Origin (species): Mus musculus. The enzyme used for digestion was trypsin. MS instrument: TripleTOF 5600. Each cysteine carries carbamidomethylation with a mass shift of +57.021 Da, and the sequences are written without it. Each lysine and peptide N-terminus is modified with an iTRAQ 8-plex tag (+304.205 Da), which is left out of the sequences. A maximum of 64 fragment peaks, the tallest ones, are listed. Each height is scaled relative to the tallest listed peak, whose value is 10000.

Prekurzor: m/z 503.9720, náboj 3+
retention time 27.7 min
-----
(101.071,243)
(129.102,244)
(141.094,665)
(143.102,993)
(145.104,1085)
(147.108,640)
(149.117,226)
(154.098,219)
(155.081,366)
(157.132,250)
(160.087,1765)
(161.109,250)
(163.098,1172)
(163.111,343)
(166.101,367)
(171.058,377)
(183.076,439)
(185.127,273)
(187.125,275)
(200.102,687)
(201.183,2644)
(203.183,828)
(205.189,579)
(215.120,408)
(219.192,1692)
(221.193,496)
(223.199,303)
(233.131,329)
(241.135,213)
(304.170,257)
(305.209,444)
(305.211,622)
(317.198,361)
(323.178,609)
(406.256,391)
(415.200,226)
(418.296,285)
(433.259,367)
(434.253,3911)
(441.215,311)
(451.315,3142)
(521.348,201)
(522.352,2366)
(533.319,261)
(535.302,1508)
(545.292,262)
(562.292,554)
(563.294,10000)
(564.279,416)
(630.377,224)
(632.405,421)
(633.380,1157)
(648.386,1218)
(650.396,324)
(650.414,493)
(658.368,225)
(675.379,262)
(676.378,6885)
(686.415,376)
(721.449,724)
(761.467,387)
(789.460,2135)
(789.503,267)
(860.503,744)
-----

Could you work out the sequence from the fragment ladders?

Since the precursor at m/z 503.9720 has charge 3+, its neutral mass is 1508.894 Da.

y series, read from the C-terminus, starting from water plus a proton (19.018):
y1 451.315: +432.297 = K(+304.21)
y2 522.352: +71.037 = A
y3 650.414: +128.062 = Q
y4 721.449: +71.035 = A
Gap from the last y ion to MH+: 788.45 = residues not identified by this step

b series, N-terminal residue first, counted from a proton (1.007):
b1 434.253: +433.246 = E with the terminal +304.21
b2 563.294: +129.041 = E
b3 676.378: +113.084 = L/I
b4 789.460: +113.082 = L/I
b5 860.503: +71.043 = A
From: last b ion; to: whole peptide (MH+ - H2O); difference: 631.39 = residues not identified by this step

So the match is EEILAQAK, and its mass works out to 1508.902 Da. Caveat: nothing in these steps tells L from I.

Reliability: 99%
Labelled peaks:
101.07 → immonium Q
157.13 → int LA-CO
185.13 → int LA
200.10 → int AQ
305.21 → cleaved tag
317.20 → y3-NH3++
406.26 → a1+
434.25 → b1+
451.32 → y1+
522.35 → y2+
535.30 → a2+
563.29 → b2+
633.38 → y3-NH3+
648.39 → a3+
650.41 → y3+
658.37 → b3-H2O+
676.38 → b3+
721.45 → y4+
761.47 → a4+
789.46 → b4+
860.50 → b5+